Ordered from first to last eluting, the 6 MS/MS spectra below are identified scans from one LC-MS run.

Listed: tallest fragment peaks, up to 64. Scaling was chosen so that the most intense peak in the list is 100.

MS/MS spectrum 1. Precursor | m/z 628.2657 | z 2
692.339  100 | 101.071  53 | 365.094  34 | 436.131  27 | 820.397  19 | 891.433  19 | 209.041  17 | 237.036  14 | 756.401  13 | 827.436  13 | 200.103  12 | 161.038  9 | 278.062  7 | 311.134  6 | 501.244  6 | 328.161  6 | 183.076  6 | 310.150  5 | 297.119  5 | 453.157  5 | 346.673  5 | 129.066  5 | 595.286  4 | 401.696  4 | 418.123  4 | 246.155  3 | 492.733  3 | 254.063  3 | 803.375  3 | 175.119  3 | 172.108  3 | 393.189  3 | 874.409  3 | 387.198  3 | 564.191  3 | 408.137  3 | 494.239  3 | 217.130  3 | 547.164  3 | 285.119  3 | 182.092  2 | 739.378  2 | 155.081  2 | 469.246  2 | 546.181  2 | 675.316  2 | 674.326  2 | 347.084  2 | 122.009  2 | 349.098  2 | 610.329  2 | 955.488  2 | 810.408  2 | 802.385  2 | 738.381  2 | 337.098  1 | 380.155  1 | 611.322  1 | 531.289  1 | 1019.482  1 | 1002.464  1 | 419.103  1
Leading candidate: SC[+45.9877]QAQPTTM[+15.9949]AR
Assignment confidence: 90%
Runners-up: n/a
Observed mass: 1254.517 Da
Fragment annotation:
692.339  100 y6+ | 101.071  53 imm Q | 365.094  34 b3+ | 436.131  27 b4+ | 820.397  19 y7+ | 891.433  19 y8+ | 209.041  17 a2+ | 237.036  14 b2+ | 756.401  13 y7-CH4SO+ | 827.436  13 y8-CH4SO+ | 200.103  12 int. QA | 161.038  9 unassigned | 278.062  7 int. C[+45.9877]Q | 311.134  6 unassigned | 501.244  6 y9-H2O++ | 328.161  6 int. QAQ | 183.076  6 unassigned | 310.150  5 unassigned | 297.119  5 unassigned | 453.157  5 unassigned | 346.673  5 y6++ | 129.066  5 unassigned | 595.286  4 y5+ | 401.696  4 y7-H2O++ | 418.123  4 b4-H2O+ | 246.155  3 y2+ | 492.733  3 unassigned | 254.063  3 unassigned | 803.375  3 y7-NH3+ | 175.119  3 y1+ | 172.108  3 int. QA-CO | 393.189  3 y3+ | 874.409  3 y8-NH3+ | 387.198  3 unassigned | 564.191  3 b5+ | 408.137  3 a4+ | 494.239  3 y4+ | 217.130  3 unassigned | 547.164  3 b5-NH3+ | 285.119  3 unassigned | 182.092  2 unassigned | 739.378  2 unassigned | 155.081  2 unassigned | 469.246  2 unassigned | 546.181  2 b5-H2O+ | 675.316  2 y6-NH3+ | 674.326  2 y6-H2O+ | 347.084  2 b3-H2O+ | 122.009  2 unassigned | 349.098  2 int. C[+45.9877]QA | 610.329  2 unassigned | 955.488  2 unassigned | 810.408  2 unassigned | 802.385  2 y7-H2O+ | 738.381  2 unassigned | 337.098  1 a3+ | 380.155  1 unassigned | 611.322  1 unassigned | 531.289  1 y5-CH4SO+ | 1019.482  1 unassigned | 1002.464  1 y9-NH3+ | 419.103  1 b4-NH3+

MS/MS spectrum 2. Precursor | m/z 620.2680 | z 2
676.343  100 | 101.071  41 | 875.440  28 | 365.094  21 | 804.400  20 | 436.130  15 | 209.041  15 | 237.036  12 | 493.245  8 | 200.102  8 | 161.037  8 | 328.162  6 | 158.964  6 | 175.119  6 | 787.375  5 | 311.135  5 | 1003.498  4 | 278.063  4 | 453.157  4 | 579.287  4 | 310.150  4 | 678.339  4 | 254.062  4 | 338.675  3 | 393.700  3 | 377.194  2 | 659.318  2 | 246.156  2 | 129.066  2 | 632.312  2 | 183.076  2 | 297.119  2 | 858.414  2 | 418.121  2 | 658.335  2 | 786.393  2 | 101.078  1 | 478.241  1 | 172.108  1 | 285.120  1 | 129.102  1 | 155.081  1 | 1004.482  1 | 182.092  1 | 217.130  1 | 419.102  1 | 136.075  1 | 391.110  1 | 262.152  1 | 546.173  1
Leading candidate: SC[+45.9877]QAQPTTMAR
Assignment confidence: 90%
Runners-up: n/a
Observed mass: 1238.521 Da
Fragment annotation:
676.343  100 y6+ | 101.071  41 imm Q | 875.440  28 y8+ | 365.094  21 b3+ | 804.400  20 y7+ | 436.130  15 b4+ | 209.041  15 a2+ | 237.036  12 b2+ | 493.245  8 y9-H2O++ | 200.102  8 int. QA | 161.037  8 unassigned | 328.162  6 int. QAQ | 158.964  6 unassigned | 175.119  6 y1+ | 787.375  5 y7-NH3+ | 311.135  5 unassigned | 1003.498  4 y9+ | 278.063  4 int. C[+45.9877]Q | 453.157  4 unassigned | 579.287  4 y5+ | 310.150  4 unassigned | 678.339  4 unassigned | 254.062  4 unassigned | 338.675  3 y6++ | 393.700  3 y7-H2O++ | 377.194  2 y3+ | 659.318  2 y6-NH3+ | 246.156  2 y2+ | 129.066  2 unassigned | 632.312  2 unassigned | 183.076  2 unassigned | 297.119  2 unassigned | 858.414  2 y8-NH3+ | 418.121  2 b4-H2O+ | 658.335  2 y6-H2O+ | 786.393  2 y7-H2O+ | 101.078  1 unassigned | 478.241  1 y4+ | 172.108  1 int. QA-CO | 285.120  1 unassigned | 129.102  1 unassigned | 155.081  1 unassigned | 1004.482  1 unassigned | 182.092  1 unassigned | 217.130  1 unassigned | 419.102  1 b4-NH3+ | 136.075  1 unassigned | 391.110  1 unassigned | 262.152  1 unassigned | 546.173  1 b5-H2O+

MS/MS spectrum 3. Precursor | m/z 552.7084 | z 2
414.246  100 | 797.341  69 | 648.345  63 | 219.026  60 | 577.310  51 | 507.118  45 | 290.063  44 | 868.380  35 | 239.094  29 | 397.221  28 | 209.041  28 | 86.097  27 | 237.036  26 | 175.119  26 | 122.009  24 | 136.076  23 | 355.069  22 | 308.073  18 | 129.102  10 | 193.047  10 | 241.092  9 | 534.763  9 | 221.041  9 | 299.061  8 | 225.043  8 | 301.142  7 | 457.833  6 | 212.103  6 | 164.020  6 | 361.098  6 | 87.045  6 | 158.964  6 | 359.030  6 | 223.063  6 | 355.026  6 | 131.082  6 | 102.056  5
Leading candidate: C[+45.9877]SAC[+45.9877]AYPAAR
Assignment confidence: 90%
Runners-up: n/a
Observed mass: 1103.402 Da
Fragment annotation:
414.246  100 y4+ | 797.341  69 y7+ | 648.345  63 y6+ | 219.026  60 b2-H2O+ | 577.310  51 y5+ | 507.118  45 unassigned | 290.063  44 b3-H2O+ | 868.380  35 y8+ | 239.094  29 unassigned | 397.221  28 y4-NH3+ | 209.041  28 a2+ | 86.097  27 unassigned | 237.036  26 b2+ | 175.119  26 y1+ | 122.009  24 a1+ | 136.076  23 imm Y | 355.069  22 unassigned | 308.073  18 b3+ | 129.102  10 unassigned | 193.047  10 int. AC[+45.9877]-CO | 241.092  9 unassigned | 534.763  9 unassigned | 221.041  9 int. AC[+45.9877] | 299.061  8 unassigned | 225.043  8 unassigned | 301.142  7 unassigned | 457.833  6 unassigned | 212.103  6 unassigned | 164.020  6 unassigned | 361.098  6 unassigned | 87.045  6 unassigned | 158.964  6 unassigned | 359.030  6 unassigned | 223.063  6 unassigned | 355.026  6 unassigned | 131.082  6 unassigned | 102.056  5 unassigned

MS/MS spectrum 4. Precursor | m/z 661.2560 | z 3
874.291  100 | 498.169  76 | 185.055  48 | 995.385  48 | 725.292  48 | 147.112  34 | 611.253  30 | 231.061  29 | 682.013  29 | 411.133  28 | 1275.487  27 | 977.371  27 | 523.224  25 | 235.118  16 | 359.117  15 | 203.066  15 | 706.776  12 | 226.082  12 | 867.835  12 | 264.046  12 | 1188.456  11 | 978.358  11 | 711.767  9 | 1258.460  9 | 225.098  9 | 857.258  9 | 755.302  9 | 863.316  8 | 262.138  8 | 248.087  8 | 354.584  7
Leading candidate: DDQNPHSSNIC[+45.9877]NISC[+45.9877]DK
Assignment confidence: 90%
Runners-up: n/a
Observed mass: 1980.746 Da
Fragment annotation:
874.291  100 y7+ | 498.169  76 y4+ | 185.055  48 unassigned | 995.385  48 b9+ | 725.292  48 y6+ | 147.112  34 y1+ | 611.253  30 y5+ | 231.061  29 b2+ | 682.013  29 unassigned | 411.133  28 y3+ | 1275.487  27 y11+ | 977.371  27 b9-H2O+ | 523.224  25 int. PHSSN | 235.118  16 int. PH | 359.117  15 b3+ | 203.066  15 a2+ | 706.776  12 y12++ | 226.082  12 unassigned | 867.835  12 y15-NH3++ | 264.046  12 int. C[+45.9877]N | 1188.456  11 y10+ | 978.358  11 b9-NH3+ | 711.767  9 unassigned | 1258.460  9 y11-NH3+ | 225.098  9 int. HS | 857.258  9 y7-NH3+ | 755.302  9 y13++ | 863.316  8 b8-H2O+ | 262.138  8 y2+ | 248.087  8 unassigned | 354.584  7 unassigned

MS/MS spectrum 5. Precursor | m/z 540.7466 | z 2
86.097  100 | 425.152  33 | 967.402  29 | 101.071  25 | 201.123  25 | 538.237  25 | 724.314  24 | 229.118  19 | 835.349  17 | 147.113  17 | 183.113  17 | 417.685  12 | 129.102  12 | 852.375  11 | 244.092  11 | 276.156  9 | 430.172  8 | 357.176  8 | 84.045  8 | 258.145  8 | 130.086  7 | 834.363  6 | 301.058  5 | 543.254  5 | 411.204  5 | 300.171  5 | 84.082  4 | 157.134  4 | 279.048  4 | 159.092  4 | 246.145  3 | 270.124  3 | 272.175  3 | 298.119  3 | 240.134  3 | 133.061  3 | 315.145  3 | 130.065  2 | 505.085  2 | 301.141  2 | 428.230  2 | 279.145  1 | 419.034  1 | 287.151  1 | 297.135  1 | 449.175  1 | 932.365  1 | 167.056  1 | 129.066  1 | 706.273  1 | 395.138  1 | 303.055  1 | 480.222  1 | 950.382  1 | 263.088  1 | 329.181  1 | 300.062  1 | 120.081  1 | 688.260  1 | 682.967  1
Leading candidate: LDQWLC[+45.9877]EK
Assignment confidence: 90%
Runners-up: n/a
Observed mass: 1079.479 Da
Fragment annotation:
86.097  100 imm L/I | 425.152  33 y3+ | 967.402  29 y7+ | 101.071  25 imm Q | 201.123  25 a2+ | 538.237  25 y4+ | 724.314  24 y5+ | 229.118  19 b2+ | 835.349  17 y6-NH3+ | 147.113  17 y1+ | 183.113  17 unassigned | 417.685  12 y6-H2O++ | 129.102  12 y1-H2O+ | 852.375  11 y6+ | 244.092  11 int. DQ | 276.156  9 y2+ | 430.172  8 int. DQW | 357.176  8 b3+ | 84.045  8 imm E-H2O | 258.145  8 y2-H2O+ | 130.086  7 y1-NH3+ | 834.363  6 y6-H2O+ | 301.058  5 unassigned | 543.254  5 b4+ | 411.204  5 unassigned | 300.171  5 int. WL | 84.082  4 imm K-NH3 | 157.134  4 unassigned | 279.048  4 int. C[+45.9877]E | 159.092  4 imm W | 246.145  3 unassigned | 270.124  3 unassigned | 272.175  3 int. WL-CO | 298.119  3 unassigned | 240.134  3 unassigned | 133.061  3 unassigned | 315.145  3 int. QW | 130.065  2 unassigned | 505.085  2 unassigned | 301.141  2 unassigned | 428.230  2 int. QWL | 279.145  1 unassigned | 419.034  1 unassigned | 287.151  1 int. QW-CO | 297.135  1 unassigned | 449.175  1 unassigned | 932.365  1 unassigned | 167.056  1 unassigned | 129.066  1 unassigned | 706.273  1 unassigned | 395.138  1 unassigned | 303.055  1 unassigned | 480.222  1 unassigned | 950.382  1 y7-NH3+ | 263.088  1 int. LC[+45.9877] | 329.181  1 a3+ | 300.062  1 unassigned | 120.081  1 unassigned | 688.260  1 unassigned | 682.967  1 unassigned

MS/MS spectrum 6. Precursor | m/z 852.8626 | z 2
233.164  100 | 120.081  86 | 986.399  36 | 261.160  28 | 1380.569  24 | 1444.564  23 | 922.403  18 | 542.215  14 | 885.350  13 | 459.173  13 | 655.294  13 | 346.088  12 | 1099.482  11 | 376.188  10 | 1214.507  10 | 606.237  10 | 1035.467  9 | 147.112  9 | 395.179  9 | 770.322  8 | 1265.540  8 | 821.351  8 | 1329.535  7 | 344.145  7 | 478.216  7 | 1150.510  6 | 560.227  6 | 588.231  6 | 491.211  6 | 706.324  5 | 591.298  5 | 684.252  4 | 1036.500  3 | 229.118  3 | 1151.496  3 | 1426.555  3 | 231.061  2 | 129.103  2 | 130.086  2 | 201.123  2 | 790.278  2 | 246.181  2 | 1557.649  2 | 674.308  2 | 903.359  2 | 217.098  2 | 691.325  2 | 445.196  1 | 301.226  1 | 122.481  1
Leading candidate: FLDDDLTDDIM[+15.9949]C[+45.9877]VK
Assignment confidence: 90%
Runners-up: n/a
Observed mass: 1703.711 Da
Fragment annotation:
233.164  100 a2+ | 120.081  86 imm F | 986.399  36 y8+ | 261.160  28 b2+ | 1380.569  24 y12-CH4SO+ | 1444.564  23 y12+ | 922.403  18 y8-CH4SO+ | 542.215  14 y4+ | 885.350  13 y7+ | 459.173  13 int. LDDD | 655.294  13 y5+ | 346.088  12 int. DDD | 1099.482  11 y9+ | 376.188  10 b3+ | 1214.507  10 y10+ | 606.237  10 b5+ | 1035.467  9 unassigned | 147.112  9 y1+ | 395.179  9 y3+ | 770.322  8 y6+ | 1265.540  8 y11-CH4SO+ | 821.351  8 y7-CH4SO+ | 1329.535  7 y11+ | 344.145  7 int. LDD | 478.216  7 y4-CH4SO+ | 1150.510  6 y10-CH4SO+ | 560.227  6 unassigned | 588.231  6 b5-H2O+ | 491.211  6 b4+ | 706.324  5 y6-CH4SO+ | 591.298  5 y5-CH4SO+ | 684.252  4 unassigned | 1036.500  3 unassigned | 229.118  3 int. LD | 1151.496  3 unassigned | 1426.555  3 y12-H2O+ | 231.061  2 int. DD | 129.103  2 y1-H2O+ | 130.086  2 y1-NH3+ | 201.123  2 int. LD-CO | 790.278  2 unassigned | 246.181  2 y2+ | 1557.649  2 y13+ | 674.308  2 unassigned | 903.359  2 unassigned | 217.098  2 unassigned | 691.325  2 unassigned | 445.196  1 int. DDLT | 301.226  1 unassigned | 122.481  1 unassigned

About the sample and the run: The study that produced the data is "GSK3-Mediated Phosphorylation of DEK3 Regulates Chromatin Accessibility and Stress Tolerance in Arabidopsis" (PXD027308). Organism(s): Arabidopsis thaliana. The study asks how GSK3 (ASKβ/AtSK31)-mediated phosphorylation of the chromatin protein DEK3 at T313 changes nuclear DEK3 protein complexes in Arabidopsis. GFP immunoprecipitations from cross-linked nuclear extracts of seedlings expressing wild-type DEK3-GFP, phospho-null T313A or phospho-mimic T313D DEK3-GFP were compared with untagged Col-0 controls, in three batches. Experimental condition: material: seedling nuclei; time: 10 days old; genotype: DEK3-GFP wild type; treatment: GFP immunoprecipitation; extract: anti-GFP pull-down of cross-linked nuclear extract. Cleavage enzyme: trypsin. Acquired on Q Exactive with HCD.